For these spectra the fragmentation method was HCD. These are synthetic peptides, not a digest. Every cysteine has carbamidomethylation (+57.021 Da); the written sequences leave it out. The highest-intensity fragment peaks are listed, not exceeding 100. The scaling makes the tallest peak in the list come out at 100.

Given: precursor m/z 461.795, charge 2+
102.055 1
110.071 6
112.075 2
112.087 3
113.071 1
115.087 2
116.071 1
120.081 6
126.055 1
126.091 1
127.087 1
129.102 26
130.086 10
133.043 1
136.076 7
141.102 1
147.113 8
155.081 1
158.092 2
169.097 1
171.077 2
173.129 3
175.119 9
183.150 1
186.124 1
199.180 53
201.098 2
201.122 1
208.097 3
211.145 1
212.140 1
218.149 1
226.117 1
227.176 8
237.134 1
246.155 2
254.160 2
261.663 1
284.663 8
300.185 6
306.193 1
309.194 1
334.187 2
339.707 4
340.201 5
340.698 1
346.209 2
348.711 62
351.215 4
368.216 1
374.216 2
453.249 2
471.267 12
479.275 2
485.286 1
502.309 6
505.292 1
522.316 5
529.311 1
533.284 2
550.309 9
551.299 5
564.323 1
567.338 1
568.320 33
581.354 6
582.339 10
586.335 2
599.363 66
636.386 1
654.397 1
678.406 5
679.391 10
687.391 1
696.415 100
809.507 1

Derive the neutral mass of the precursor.
Applying (m/z − 1.00728) × 2 yields 921.575 Da.

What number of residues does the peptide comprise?
9 amino acid residues.

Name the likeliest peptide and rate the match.
LLPPRAGAK
Reliability: 99%

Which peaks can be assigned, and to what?
y7 (696.42) | y6 (599.36) | y7^2 (348.71) | a2 (199.18) | y1-18 (129.10) | y1-17 (130.09) | y6-17 (582.34) | y7-17 (679.39) | PPRAGA internal (550.31) | y1 (147.11) | b2 (227.18) | y5 (502.31) | y6^2 (300.19) | y7-17^2 (340.20) | PPR internal (351.22) | immonium R-17 (112.09) | PPRAG internal (479.28) | PR internal (254.16) | y4 (346.21) | y2 (218.15) | LP internal (211.15) | y8 (809.51) | y5-17 (485.29) | LP-28 internal (183.15) | y2-17 (201.12)

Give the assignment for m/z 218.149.
Assignment for m/z 218.149: y2, i.e. the last 2 residues (AK), charge 1+.

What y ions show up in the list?
y1, y2, y4, y5, y6, y7 and y8.